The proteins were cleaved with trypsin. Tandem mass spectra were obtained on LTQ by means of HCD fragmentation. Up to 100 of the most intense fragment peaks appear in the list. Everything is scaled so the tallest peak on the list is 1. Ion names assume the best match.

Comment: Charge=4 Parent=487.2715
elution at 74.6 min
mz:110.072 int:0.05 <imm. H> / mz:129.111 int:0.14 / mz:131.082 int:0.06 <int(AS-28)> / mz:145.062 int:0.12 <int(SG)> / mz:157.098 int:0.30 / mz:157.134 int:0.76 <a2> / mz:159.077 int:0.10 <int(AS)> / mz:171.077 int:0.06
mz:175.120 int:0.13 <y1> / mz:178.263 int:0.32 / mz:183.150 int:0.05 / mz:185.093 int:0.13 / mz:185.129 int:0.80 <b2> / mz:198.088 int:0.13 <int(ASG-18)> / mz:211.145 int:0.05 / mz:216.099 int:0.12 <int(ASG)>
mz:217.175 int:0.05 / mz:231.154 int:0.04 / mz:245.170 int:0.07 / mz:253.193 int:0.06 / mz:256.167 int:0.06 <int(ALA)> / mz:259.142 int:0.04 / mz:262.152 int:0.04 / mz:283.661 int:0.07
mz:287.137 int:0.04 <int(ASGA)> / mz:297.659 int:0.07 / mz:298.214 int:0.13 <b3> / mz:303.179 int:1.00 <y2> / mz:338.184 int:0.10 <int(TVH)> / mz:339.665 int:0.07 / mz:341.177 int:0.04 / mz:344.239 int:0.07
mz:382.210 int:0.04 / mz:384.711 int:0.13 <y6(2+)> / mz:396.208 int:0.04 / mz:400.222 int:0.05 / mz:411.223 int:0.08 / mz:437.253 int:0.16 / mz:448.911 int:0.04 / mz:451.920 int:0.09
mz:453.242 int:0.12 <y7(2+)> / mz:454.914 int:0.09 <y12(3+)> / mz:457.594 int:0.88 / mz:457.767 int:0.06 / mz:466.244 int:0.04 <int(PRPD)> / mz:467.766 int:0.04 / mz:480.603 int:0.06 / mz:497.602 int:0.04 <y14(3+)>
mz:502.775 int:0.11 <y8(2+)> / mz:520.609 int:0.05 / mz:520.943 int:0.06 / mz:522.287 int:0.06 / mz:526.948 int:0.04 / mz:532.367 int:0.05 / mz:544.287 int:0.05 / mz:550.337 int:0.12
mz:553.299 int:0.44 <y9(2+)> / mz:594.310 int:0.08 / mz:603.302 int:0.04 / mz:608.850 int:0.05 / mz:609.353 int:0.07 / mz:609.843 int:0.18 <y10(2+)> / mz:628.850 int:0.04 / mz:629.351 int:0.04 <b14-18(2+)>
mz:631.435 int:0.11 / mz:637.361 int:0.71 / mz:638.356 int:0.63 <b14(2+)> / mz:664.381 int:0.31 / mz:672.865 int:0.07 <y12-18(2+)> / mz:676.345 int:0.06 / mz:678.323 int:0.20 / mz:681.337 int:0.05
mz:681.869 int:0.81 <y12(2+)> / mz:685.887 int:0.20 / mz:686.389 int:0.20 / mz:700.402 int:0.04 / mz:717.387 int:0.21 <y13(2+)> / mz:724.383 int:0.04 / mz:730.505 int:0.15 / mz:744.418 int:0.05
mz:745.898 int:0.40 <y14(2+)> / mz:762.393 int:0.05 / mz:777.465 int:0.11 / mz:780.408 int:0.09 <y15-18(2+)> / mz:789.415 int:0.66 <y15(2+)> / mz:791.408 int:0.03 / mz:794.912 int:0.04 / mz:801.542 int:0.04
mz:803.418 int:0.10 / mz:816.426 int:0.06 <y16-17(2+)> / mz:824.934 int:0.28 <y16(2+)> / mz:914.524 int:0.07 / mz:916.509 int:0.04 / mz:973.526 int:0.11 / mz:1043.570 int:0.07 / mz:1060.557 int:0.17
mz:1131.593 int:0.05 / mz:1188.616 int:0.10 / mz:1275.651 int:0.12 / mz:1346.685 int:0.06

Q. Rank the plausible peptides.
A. IALASGASGLTVHPRPDQR, probability 99%

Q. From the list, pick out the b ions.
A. b2, b3 and b14.

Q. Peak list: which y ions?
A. y1, y2, y6, y7, y8, y9, y10, y12, y13, y14, y15 and y16.